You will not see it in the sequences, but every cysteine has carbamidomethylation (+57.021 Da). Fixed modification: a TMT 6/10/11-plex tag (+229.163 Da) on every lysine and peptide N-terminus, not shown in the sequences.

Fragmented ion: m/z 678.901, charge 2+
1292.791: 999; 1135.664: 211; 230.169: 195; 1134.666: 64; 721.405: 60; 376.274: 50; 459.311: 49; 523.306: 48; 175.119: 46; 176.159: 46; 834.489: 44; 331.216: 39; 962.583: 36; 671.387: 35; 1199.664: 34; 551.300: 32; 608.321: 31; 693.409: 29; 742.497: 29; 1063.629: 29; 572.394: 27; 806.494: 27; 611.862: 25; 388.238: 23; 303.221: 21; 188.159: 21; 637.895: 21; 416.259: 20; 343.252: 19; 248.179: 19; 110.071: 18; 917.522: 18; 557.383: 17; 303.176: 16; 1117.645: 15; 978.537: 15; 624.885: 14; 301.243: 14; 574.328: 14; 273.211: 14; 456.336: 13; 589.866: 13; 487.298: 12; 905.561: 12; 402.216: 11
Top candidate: TGYGLLM(+15.99)K
Confidence in the match: 90%
Other contenders: n/a
Modifications: oxidation on M7
Calculated mass: 1355.7889 Da
Intensity explained: 30%
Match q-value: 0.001
Protein's organism: Nematostella vectensis
Residues whose order the peaks leave open: none
Interpreted peaks:
whole tag: 230.169
a1: 303.221
b1: 331.216
y1: 376.274
b2: 388.238
y2-CH4SO: 459.311
y2: 523.306
b3: 551.300
y3-CH4SO: 572.394
b4: 608.321
a5: 693.409
b5: 721.405
y5-CH4SO: 742.497
y5: 806.494
b6: 834.489
y6-CH4SO: 905.561
b7-CH4SO: 917.522
y7-CH4SO: 962.583

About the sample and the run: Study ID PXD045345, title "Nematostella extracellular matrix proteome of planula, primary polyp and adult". The sample was sourced from Nematostella vectensis. Sample conditions: material: decellularized mesoglea (extracellular matrix). Proteolysis: trypsin. Data acquired on Q Exactive.